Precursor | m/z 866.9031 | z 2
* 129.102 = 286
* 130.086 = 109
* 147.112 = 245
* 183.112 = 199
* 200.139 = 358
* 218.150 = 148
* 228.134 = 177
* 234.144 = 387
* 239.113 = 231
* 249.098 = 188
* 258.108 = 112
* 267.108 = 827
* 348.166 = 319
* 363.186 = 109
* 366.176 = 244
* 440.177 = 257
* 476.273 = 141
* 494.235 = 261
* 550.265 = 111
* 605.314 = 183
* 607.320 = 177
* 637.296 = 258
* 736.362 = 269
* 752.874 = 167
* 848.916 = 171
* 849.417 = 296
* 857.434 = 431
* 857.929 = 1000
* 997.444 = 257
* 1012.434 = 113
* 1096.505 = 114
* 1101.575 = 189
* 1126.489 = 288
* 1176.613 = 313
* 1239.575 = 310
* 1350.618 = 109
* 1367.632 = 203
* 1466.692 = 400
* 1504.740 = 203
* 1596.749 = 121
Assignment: HEVQLEC[Carbamidomethyl]TVSSNMAK (very high)
Mods: carbamidomethylation on C7
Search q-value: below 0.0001
What each peak is: y1-H2O (129.102), y1-NH3 (130.086), y1 (147.112), y2-H2O (200.139), y2 (218.150), a2 (239.113), b2-H2O (249.098), b2 (267.108), b3-H2O (348.166), b3 (366.176), b4 (494.235), y5 (550.265), b5 (607.320), y6 (637.296), b6 (736.362), b8 (997.444), b9 (1096.505), y10 (1126.489), y11 (1239.575), y12 (1367.632), y13 (1466.692)
Probable co-eluting peptide: QVNDVTNDKIELESK (2+, m/z 866.44): b2 (228.134), y2 (234.144), y3 (363.186), y4 (476.273), y5 (605.314), y10 (1176.613), y13 (1504.740)

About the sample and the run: Origin (species): Nasonia vitripennis. Protein digestion was performed with trypsin. The mass spectrometer was Q Exactive HF.